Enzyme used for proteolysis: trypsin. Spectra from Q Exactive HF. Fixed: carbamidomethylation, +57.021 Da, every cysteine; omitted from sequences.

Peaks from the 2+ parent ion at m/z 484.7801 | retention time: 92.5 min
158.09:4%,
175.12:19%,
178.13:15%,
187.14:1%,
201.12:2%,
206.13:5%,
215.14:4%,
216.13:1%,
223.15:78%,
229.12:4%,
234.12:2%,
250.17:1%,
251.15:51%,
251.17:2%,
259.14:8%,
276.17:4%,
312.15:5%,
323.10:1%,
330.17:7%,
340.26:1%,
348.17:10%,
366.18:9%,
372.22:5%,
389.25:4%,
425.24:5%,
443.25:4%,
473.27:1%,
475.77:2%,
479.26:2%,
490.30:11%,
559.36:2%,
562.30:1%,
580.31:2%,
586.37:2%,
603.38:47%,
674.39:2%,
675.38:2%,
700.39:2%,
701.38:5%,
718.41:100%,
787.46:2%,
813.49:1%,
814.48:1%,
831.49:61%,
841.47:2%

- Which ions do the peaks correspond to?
  y1 = 175.12 | y2 = 276.17 | y3 = 389.25 | y4 = 490.30 | y5 = 603.38 | y6 = 718.41 | y7 = 831.49 | b2 = 251.15 | b3 = 366.18 | b4 = 479.26 | b5 = 580.31 | y1-NH3 = 158.09 | y2-NH3 = 259.14 | y3-NH3 = 372.22 | y4-NH3 = 473.27 | y6-H2O = 700.39 | y6-NH3 = 701.38 | b3-H2O = 348.17 | b5-H2O = 562.30 | b6-H2O = 675.38 | a2 = 223.15 | precursor-H2O++ = 475.77 | internal-LT-CO = 187.14 | internal-LD-CO = 201.12 | internal-LT = 215.14 | internal-LD = 229.12 | internal-DLT-H2O = 312.15 | internal-DLT = 330.17 | internal-LDLT = 443.25

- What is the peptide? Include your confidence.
  HLDLTLTR
How sure: 0.99

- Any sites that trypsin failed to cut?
  The peptide contains none.

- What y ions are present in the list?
  y1, y2, y3, y4, y5, y6 and y7.